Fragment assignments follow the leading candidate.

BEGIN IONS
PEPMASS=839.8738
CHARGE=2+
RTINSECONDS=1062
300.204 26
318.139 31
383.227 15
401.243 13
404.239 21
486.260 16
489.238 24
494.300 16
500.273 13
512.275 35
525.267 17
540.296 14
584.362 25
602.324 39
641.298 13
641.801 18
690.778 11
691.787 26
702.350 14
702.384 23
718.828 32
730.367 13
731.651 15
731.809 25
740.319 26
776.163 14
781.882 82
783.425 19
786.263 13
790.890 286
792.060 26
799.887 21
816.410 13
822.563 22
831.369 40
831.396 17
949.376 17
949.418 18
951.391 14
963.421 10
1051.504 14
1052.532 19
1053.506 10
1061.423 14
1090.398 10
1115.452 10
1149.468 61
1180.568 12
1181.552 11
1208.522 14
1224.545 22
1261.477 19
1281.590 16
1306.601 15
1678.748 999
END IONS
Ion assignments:
ion	m/z
y4	540.296
y7 +NS(+79.97)Q	949.376
y9 +AE	1149.468
b4	401.243
b7 +EAE	730.367
y8-NH3	1061.423
y9-H3PO4	1051.504
y10-NH3	1261.477
y11-H3PO4	1281.590
y11-H3PO4++	641.298
b4-H2O	383.227
b5-H2O	512.275
b12-H3PO4	1306.601
precursor-H3PO4++	790.890
precursor-NH3++	831.369
precursor	1678.748
y11-H3PO4++ isotope	641.801
Sequence: SLVTEAENS(+79.97)QHQQK
Probability: 90%
Modified residues: phosphorylation on S9 | Theoretical neutral mass: 1677.7359 Da | Share of listed intensity explained: 67% | Backbone bonds with an ion: 4 of 13 | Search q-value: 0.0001 | Order taken from the database: S1-T4, A6-E7, N8-Q10, H11-K14

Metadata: Source species: Homo sapiens. Sample details: strain: HEK293T; material: cell lysate; extract: TiO2 phosphopeptide enrichment. The peptides result from digestion with trypsin.